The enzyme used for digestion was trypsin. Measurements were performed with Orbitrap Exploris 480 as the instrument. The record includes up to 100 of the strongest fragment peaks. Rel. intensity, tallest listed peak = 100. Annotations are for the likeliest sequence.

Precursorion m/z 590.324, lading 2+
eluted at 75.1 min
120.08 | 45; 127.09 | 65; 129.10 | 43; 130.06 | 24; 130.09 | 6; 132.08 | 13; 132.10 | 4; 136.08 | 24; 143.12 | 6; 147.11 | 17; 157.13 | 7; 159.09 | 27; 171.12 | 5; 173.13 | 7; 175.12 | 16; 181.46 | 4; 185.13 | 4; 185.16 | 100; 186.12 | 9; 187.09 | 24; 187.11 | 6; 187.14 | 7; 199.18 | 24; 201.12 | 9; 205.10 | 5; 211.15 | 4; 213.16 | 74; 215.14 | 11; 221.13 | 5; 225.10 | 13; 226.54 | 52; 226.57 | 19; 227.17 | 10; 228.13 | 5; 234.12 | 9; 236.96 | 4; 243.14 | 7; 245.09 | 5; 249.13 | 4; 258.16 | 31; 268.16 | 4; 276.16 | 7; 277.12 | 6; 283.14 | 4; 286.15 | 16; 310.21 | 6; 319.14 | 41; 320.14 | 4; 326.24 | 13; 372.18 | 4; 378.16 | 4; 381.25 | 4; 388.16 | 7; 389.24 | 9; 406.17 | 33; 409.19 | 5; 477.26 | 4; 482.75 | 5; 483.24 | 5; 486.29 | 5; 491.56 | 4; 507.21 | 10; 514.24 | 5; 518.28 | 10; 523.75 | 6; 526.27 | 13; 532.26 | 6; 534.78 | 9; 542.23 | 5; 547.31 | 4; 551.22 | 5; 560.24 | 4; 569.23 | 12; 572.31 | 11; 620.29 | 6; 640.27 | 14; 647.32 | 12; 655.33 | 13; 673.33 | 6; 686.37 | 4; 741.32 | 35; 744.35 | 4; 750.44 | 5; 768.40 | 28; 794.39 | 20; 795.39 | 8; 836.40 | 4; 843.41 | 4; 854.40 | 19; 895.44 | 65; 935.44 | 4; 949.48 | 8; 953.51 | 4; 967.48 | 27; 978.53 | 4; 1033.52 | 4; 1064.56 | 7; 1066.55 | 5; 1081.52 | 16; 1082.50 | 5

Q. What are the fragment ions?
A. 319.14 -> y2, 406.17 -> y3, 569.23 -> y4, 640.27 -> y5, 741.32 -> y6, 854.40 -> y7, 967.48 -> y8, 1066.55 -> y9, 213.16 -> b2, 326.24 -> b3, 388.16 -> y3-H2O, 551.22 -> y4-H2O, 836.40 -> y7-H2O, 949.48 -> y8-H2O, 185.16 -> a2, 136.08 -> Y immonium

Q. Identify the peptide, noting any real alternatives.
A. LVLLTAYSHY (confidence 99%)

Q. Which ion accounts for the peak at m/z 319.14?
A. You are looking at y2 at m/z 319.14, which corresponds to the last 2 residues (HY), charge 1+.